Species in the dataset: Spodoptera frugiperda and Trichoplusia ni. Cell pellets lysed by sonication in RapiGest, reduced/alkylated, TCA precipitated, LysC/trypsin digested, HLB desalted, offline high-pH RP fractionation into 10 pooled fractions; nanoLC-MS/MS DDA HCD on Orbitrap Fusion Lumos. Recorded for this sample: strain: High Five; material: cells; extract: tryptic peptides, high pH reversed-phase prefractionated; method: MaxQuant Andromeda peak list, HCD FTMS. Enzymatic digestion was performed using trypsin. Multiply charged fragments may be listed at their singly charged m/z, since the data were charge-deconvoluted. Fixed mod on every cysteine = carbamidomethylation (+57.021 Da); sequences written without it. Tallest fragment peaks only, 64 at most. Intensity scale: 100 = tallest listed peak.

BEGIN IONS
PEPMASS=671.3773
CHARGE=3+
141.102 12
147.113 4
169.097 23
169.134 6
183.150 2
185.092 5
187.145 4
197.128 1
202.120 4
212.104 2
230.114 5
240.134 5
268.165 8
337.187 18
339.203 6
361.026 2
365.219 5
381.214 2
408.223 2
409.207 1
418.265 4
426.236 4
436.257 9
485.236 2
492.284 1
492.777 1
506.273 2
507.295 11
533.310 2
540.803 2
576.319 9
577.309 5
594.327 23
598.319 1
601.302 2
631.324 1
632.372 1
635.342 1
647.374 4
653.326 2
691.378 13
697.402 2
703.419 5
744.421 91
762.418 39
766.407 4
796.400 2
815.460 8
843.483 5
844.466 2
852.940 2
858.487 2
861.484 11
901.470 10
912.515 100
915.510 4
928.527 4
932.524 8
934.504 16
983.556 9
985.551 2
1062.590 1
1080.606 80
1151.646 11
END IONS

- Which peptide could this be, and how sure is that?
  QTPVPAPAVAPAPAPASASAIK (99%)

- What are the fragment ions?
  141.102: int PA-CO, 147.113: y1, 169.097: int PA, 169.134: int PV-CO, 197.128: int PV, 202.120: a2, 212.104: b2-H2O, 230.114: b2, 240.134: int APA, 268.165: int VPA, 337.187: int PAPA, 339.203: int APAV, 365.219: int PVPA, 408.223: b4-H2O, 409.207: b4-NH3, 418.265: y4, 426.236: b4, 436.257: int PAPAV, 485.236: int PASASA, 492.284: y11(2+), 507.295: int PAPAVA, 533.310: int PVPAPA, 540.803: y12(2+), 576.319: y13(2+), 594.327: b6, 647.374: y7, 691.378: b7, 744.421: y8, 762.418: b8, 815.460: y9, 843.483: y19(2+), 844.466: b9-NH3, 861.484: b9, 912.515: y10, 932.524: b10, 983.556: y11, 1062.590: y12-H2O, 1080.606: y12, 1151.646: y13

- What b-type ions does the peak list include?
  b2, b4, b6, b7, b8, b9 and b10.

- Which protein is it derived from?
  Uncharacterized protein LOC113509034 isoform X3 (LOC113509034, A0A7E5X655, Trichoplusia ni), residues 489 to 510.

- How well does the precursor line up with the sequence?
  Calc. m/z 671.3774, error -0.1 ppm.